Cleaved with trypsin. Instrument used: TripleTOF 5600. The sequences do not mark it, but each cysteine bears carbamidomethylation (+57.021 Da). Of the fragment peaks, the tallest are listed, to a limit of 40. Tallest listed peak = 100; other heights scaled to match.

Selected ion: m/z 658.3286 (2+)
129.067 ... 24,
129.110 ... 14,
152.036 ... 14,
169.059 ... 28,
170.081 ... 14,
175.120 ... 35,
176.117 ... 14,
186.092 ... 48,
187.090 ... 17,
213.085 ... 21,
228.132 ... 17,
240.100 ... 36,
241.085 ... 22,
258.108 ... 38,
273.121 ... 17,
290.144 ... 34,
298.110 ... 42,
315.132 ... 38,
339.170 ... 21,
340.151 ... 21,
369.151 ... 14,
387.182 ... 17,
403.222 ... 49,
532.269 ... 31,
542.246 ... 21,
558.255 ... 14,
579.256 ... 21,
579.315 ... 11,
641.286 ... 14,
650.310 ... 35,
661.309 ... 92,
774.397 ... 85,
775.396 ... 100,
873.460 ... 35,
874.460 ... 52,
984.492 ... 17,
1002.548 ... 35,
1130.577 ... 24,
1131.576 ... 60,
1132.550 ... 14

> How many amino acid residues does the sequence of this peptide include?
It has 11 residues.

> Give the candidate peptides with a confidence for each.
GQEQVLEELDR (confidence 99%)

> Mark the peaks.
169.06 b2-NH3; 175.12 y1; 273.12 y2-NH3; 290.14 y2; 315.13 b3; 532.27 y4; 661.31 y5; 774.40 y6; 873.46 y7; 984.49 y8-NH3; 1130.58 y9